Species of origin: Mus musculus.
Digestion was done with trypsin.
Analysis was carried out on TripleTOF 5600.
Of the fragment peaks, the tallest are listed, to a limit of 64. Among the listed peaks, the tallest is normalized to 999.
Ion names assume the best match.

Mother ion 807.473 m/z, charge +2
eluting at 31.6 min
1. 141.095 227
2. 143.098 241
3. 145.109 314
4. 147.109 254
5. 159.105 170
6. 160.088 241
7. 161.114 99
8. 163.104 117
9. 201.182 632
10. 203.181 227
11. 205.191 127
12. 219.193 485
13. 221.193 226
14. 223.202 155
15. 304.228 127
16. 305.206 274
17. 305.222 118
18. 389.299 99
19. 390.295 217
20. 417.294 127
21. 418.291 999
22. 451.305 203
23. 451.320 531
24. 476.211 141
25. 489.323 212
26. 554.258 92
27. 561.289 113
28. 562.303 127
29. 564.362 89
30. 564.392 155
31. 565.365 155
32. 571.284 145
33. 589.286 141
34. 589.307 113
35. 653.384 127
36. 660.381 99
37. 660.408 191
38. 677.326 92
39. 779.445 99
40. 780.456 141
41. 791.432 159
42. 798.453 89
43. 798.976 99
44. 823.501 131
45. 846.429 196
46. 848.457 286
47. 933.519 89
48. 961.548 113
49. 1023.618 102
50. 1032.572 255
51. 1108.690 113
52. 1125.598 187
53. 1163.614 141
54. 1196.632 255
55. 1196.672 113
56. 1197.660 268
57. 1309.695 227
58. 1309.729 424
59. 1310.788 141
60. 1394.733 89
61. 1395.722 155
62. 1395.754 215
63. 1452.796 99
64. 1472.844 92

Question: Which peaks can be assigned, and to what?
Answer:
- y1 +K[iTRAQ8plex], 451.320
- y3 +AM, 653.384
- y5 +GL, 823.501
- y8 +GNM, 1125.598
- y9 +A, 1196.632
- b1 +[iTRAQ8plex]-I, 418.291
- b2 +A, 489.323
- b4 +GN, 660.408
- b5 +M, 791.432
- b6 +G, 848.457
- b7 +L, 961.548
- b8 +A, 1032.572
- b9 +M, 1163.614
- a1, 390.295
- prec-H2O++, 798.453

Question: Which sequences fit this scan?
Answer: [iTRAQ8plex]-IAGNMGLAMK[iTRAQ8plex] [90%]